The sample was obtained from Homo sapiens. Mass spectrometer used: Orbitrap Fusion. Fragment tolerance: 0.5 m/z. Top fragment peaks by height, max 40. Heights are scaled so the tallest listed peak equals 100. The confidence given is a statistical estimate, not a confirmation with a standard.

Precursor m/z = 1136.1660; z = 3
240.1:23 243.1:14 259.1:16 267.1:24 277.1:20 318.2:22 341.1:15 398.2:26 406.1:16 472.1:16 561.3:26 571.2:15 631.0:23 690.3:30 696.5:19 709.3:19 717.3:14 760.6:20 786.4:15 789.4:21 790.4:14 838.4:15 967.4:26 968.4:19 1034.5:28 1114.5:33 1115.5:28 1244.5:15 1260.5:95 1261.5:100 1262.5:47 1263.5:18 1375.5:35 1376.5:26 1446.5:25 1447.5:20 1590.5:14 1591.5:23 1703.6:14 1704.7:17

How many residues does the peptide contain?
Its length is 28 residues.

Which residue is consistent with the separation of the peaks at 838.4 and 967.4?
Difference 129.0, in line with glutamate (E) (residue mass 129.0).

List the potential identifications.
EHMPTLEEFFEEAIEQADPENMVENEYK[+8.0142], 99%

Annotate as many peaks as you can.
318.2 y2, 561.3 y4, 690.3 y5, 789.4 y6, 1034.5 y8, 1260.5 y10, 1375.5 y11, 1446.5 y12, 267.1 b2, 398.2 b3, 709.3 b6, 838.4 b7, 967.4 b8, 1114.5 b9, 1261.5 b10, 760.6 b12^2, 1590.5 b13, 631.0 y10^2 or b10^2, 1703.6 y14 or b14, 790.4 y6 M+1, 968.4 b8 M+1, 1115.5 b9 M+1, 1262.5 b10 M+1, 1376.5 y11 M+1, 1447.5 y12 M+1